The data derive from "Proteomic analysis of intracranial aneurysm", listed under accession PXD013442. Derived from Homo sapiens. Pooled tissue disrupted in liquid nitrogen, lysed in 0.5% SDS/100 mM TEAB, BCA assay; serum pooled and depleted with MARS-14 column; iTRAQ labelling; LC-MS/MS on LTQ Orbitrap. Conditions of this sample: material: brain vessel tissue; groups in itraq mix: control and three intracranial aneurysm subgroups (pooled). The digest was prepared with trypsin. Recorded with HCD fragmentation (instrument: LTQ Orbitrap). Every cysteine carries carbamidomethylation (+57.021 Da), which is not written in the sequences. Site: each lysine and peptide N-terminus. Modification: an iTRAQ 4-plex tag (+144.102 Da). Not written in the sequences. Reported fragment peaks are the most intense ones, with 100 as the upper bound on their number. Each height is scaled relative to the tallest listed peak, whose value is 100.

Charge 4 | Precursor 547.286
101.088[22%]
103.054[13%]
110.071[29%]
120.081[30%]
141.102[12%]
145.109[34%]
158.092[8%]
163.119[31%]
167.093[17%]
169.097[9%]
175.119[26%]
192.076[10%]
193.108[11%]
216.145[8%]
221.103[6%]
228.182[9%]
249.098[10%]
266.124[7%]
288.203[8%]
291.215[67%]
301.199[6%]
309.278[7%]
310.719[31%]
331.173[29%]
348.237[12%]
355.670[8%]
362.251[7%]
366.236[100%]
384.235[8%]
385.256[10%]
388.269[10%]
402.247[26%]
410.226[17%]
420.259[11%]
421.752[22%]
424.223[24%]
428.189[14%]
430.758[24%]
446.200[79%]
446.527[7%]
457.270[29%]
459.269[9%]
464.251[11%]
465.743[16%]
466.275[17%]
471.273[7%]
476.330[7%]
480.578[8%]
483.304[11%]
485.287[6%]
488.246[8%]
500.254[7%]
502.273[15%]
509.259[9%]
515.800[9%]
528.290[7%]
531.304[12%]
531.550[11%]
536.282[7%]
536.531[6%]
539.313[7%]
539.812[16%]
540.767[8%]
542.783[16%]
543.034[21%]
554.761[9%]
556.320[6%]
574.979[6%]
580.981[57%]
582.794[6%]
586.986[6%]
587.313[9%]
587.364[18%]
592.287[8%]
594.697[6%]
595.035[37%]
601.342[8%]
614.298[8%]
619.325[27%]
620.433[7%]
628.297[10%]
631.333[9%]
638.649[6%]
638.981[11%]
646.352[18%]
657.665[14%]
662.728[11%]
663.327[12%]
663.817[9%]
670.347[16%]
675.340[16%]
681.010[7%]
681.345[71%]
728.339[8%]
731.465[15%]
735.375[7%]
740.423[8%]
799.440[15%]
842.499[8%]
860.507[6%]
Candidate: ADDKETCFAEE[-18.0106]GKK, probability 0.90
Chemical formula: C83[13C]12H152N22[15N]4O30S | Share of listed intensity explained: 51% | Cleavages seen: 10 of 13 | Protein: Albumin (ALB, P02768) | Species: Homo sapiens
Annotation:
  291.215 y1+
  620.433 y3+
  310.719 y3++
  731.465 y4+
  366.236 y4++
  860.507 y5+
  430.758 y5++
  466.275 y6++
  539.812 y7++
  670.347 y9++
  580.981 y11+++
  619.325 y12+++
  657.665 y13+++
  216.145 b1+
  331.173 b2+
  446.200 b3+
  424.223 b5++
  554.761 b7++
  628.297 b8++
  663.817 b9++
  728.339 b10++
  842.499 y5-H2O+
  421.752 y5-H2O++
  457.270 y6-H2O++
  428.189 b3-H2O+
  465.743 b6-H2O++
  542.783 precursor-H2O++++
  543.034 precursor-NH3++++
  384.235 internal-KE-H2O
  402.247 internal-KE
  663.327 internal-KETC
  120.081 Imm-F
  145.109 whole tag